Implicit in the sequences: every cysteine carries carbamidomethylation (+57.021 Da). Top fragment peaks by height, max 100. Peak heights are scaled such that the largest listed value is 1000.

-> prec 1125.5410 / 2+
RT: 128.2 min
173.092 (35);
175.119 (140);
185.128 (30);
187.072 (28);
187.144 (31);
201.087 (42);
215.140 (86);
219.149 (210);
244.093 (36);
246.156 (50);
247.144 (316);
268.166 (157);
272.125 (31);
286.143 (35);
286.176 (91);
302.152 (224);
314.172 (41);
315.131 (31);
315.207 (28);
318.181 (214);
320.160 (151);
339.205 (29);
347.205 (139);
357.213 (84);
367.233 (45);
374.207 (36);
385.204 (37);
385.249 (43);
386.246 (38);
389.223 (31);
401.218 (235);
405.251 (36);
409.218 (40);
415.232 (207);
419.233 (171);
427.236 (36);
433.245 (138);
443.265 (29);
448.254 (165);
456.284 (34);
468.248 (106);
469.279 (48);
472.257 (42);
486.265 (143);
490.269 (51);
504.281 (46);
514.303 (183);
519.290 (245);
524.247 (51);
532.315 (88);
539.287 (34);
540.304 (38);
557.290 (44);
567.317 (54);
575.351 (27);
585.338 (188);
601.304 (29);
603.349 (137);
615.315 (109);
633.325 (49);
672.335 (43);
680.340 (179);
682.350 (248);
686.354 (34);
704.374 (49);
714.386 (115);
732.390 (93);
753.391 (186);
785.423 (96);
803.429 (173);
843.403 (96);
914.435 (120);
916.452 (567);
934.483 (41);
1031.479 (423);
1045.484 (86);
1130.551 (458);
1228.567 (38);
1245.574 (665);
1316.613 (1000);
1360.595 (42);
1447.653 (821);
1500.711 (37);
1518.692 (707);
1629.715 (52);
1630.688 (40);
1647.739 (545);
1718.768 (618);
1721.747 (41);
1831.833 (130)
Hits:
- VFATLAEAMADVDYAYATTAR [0.99]
Explained intensity: 80%; Bonds covered: 19 of 20; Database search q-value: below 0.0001; Protein match: tRNA (cytidine/uridine-2'-O-)-methyltransferase TrmJ (trmJ, A1B8C1); Protein positions: 66-86; Organism: Paracoccus denitrificans; Precursor neutral mass: 2249.067 Da
Marked peaks: y1 = 175.12, y2 = 246.16, y3 = 347.21, y4 = 448.25, y5 = 519.29, y6 = 682.35, y7 = 753.39, y8 = 916.45, y9 = 1031.48, y10 = 1130.55, y11 = 1245.57, y12 = 1316.61, y13 = 1447.65, y14 = 1518.69, y15 = 1647.74, y16 = 1718.77, b2 = 247.14, b3 = 318.18, b4 = 419.23, b5 = 532.32, b6 = 603.35, b7 = 732.39, b8 = 803.43, y15-H2O = 1629.72, b4-H2O = 401.22, b5-H2O = 514.30, b6-H2O = 585.34, b7-H2O = 714.39, b8-H2O = 785.42, a2 = 219.15, AT internal = 173.09, LA internal = 185.13, AD internal = 187.07, TL-CO internal = 187.14, AE internal = 201.09, TL internal = 215.14, ATL-H2O internal = 268.17, AEA internal = 272.13, ADV internal = 286.14, ATL internal = 286.18, FAT-H2O internal = 302.15, LAE internal = 314.17, FAT internal = 320.16, ATLA internal = 357.21, FATL internal = 433.25

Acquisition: Material from Paracoccus denitrificans PD1222 was analysed. Experimental condition: strain: PD1222; material: cells; time: mid-exponential phase; extract: SDS lysate, tryptic peptides (SP3). Enzymatic digestion was performed using trypsin. MS instrument: Q Exactive.